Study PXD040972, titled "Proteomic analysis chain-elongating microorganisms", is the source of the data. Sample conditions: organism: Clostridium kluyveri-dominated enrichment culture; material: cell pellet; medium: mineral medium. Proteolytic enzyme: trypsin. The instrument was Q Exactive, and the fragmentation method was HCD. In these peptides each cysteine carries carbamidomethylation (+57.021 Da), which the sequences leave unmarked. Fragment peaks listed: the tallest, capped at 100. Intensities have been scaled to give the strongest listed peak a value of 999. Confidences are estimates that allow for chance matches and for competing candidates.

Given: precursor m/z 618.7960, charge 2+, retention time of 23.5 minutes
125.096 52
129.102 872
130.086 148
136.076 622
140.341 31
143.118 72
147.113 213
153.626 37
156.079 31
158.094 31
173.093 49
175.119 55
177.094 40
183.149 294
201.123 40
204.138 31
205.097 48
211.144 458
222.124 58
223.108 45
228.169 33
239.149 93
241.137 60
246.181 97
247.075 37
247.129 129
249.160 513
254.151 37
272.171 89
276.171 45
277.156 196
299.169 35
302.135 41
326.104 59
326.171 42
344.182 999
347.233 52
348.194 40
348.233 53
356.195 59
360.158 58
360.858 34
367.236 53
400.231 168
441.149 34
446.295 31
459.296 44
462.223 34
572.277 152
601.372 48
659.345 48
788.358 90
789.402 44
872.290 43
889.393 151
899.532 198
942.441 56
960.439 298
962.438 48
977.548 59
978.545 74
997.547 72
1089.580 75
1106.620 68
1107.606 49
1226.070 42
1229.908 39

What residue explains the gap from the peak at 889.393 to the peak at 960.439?
The step is 71.046; alanine (A) has residue mass 71.037 and matches it.

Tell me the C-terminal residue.
R = arginine.

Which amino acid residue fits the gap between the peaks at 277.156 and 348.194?
The gap equals 71.038 and corresponds to alanine (A), which has a residue mass of 71.037.

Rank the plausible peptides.
1. YLATSEGDQPR, probability 0.99

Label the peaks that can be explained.
136.076 immonium Y | 158.094 y1-17 | 175.119 y1 | 249.160 a2 | 272.171 y2 | 277.156 b2 | 348.194 b3 | 400.231 y3 | 572.277 y5 | 788.358 y7 | 889.393 y8 | 942.441 y9-18 | 960.439 y9

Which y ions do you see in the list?
y1, y2, y3, y5, y7, y8 and y9.

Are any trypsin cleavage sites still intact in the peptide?
None.

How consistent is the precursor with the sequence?
Calculation gives m/z 618.7964, hence an error of -0.6 ppm.